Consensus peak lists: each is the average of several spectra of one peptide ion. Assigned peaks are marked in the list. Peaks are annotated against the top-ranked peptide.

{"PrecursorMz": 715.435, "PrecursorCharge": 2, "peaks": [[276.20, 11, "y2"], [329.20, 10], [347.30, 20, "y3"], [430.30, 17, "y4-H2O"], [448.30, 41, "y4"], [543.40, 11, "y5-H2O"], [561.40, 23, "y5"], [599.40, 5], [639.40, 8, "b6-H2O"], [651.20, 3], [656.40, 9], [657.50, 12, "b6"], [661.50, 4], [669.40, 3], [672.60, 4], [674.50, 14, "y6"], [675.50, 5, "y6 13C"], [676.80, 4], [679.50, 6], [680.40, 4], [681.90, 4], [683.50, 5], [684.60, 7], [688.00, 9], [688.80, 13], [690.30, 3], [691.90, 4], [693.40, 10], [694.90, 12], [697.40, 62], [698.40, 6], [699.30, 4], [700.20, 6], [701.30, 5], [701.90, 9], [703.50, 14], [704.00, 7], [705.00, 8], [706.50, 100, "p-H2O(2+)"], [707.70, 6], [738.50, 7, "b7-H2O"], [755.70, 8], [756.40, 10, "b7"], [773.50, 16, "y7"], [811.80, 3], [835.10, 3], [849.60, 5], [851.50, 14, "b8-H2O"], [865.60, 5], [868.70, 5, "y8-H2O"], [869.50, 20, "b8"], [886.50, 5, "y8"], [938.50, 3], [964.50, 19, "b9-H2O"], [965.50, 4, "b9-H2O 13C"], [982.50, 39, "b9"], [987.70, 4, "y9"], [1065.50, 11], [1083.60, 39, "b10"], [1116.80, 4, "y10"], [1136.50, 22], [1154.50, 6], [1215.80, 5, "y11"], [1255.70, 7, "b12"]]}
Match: TLVETLVLLTATR
Confidence: confident, 99%
Modifications: none
Monoisotopic mass: 1428.8552 Da
Bond coverage: 11 of 12
Protein: Protein HGH1 homolog (hgh1, Q10498)
Protein's organism: Schizosaccharomyces pombe

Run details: Species sampled: Schizosaccharomyces pombe. MS/MS fragmentation: CID. Expect fragment mass errors of up to 0.5 m/z.